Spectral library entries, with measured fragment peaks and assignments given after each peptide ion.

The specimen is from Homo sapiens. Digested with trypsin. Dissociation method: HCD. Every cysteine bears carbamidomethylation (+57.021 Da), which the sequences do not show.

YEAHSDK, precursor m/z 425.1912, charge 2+
70.066 (int. 26)
72.082 (int. 11)
84.045 (int. 16) "imm(E-H2O)"
84.082 (int. 57) "imm(K-NH3)"
86.097 (int. 11)
102.056 (int. 11) "imm(E)"
104.054 (int. 8)
110.072 (int. 38) "imm(H)"
112.051 (int. 7)
112.088 (int. 15)
129.066 (int. 12)
129.103 (int. 30) "y1-H2O"
130.087 (int. 19) "y1-NH3"
136.063 (int. 16)
136.076 (int. 100) "imm(Y)"
147.113 (int. 32) "y1"
152.057 (int. 11)
155.082 (int. 7)
175.120 (int. 52)
209.104 (int. 8) "internal AH"
223.156 (int. 9)
239.115 (int. 8)
240.099 (int. 8)
251.150 (int. 13)
265.119 (int. 34) "a2"
279.140 (int. 6) "y5++"
293.115 (int. 12) "b2"
296.137 (int. 7) "internal AHS"
304.162 (int. 12)
330.867 (int. 10)
348.879 (int. 11)
349.173 (int. 13) "y3"
407.174 (int. 8)
407.856 (int. 14)
408.240 (int. 9)
433.209 (int. 6)
486.235 (int. 7) "y4"
557.270 (int. 23) "y5"
593.234 (int. 10)
686.316 (int. 11) "y6"
ID confidence: very high, 99%

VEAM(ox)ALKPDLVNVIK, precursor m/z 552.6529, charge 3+
120.081 (int. 42)
129.103 (int. 93) "y1-H2O"
130.065 (int. 9)
130.087 (int. 28) "y1-NH3"
136.076 (int. 26)
138.055 (int. 15)
147.113 (int. 42) "y1"
173.129 (int. 10)
175.119 (int. 27)
183.113 (int. 15)
186.123 (int. 9) "internal VN-CO"
199.181 (int. 26)
201.124 (int. 100) "a2"
214.119 (int. 10) "internal VN"
219.080 (int. 22) "internal AM(ox)"
227.178 (int. 10)
229.119 (int. 53) "b2"
242.187 (int. 11) "y2-H2O"
260.198 (int. 22) "y2"
288.204 (int. 42)
290.117 (int. 25) "internal AM(ox)A"
300.157 (int. 9) "b3"
330.111 (int. 12)
401.147 (int. 9)
438.309 (int. 24)
449.275 (int. 10) "y8++"
473.309 (int. 11) "y4"
513.317 (int. 9) "y9++"
605.380 (int. 10) "y11++"
638.353 (int. 15) "internal PDLVNV"
662.408 (int. 12)
682.422 (int. 14) "y13-CH4SO++"
685.466 (int. 12) "y6"
714.422 (int. 22) "y13++"
746.941 (int. 12) "y14-CH4SO++"
774.405 (int. 9)
778.938 (int. 10) "y14++"
877.492 (int. 19)
897.544 (int. 69) "y8"
1025.635 (int. 14) "y9"
ID confidence: very high, 99%

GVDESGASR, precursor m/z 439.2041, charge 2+
70.066 (int. 7)
72.082 (int. 22) "imm(V)"
74.061 (int. 3)
84.045 (int. 3) "imm(E-H2O)"
84.082 (int. 16)
86.097 (int. 17)
88.040 (int. 3) "imm(D)"
102.056 (int. 4) "imm(E)"
110.072 (int. 3)
112.088 (int. 3) "imm(R-NH3)"
115.087 (int. 2)
129.103 (int. 100) "a2"
130.087 (int. 11)
147.113 (int. 16)
157.098 (int. 26) "b2"
175.119 (int. 9) "y1"
199.072 (int. 2) "internal ES-H2O"
217.083 (int. 8) "internal ES"
240.134 (int. 3)
245.078 (int. 8) "internal DE"
245.124 (int. 3) "y2-NH3"
262.153 (int. 5) "y2"
272.125 (int. 8) "b3"
297.193 (int. 3)
311.172 (int. 6)
368.229 (int. 2)
373.179 (int. 2)
387.164 (int. 3)
390.210 (int. 14) "y4"
430.206 (int. 2)
477.243 (int. 26) "y5"
516.208 (int. 3)
588.278 (int. 4) "y6-H2O"
589.267 (int. 2)
606.286 (int. 13) "y6"
617.255 (int. 7)
702.343 (int. 3)
703.314 (int. 3)
721.313 (int. 24) "y7"
730.341 (int. 2)
ID confidence: very high, 99%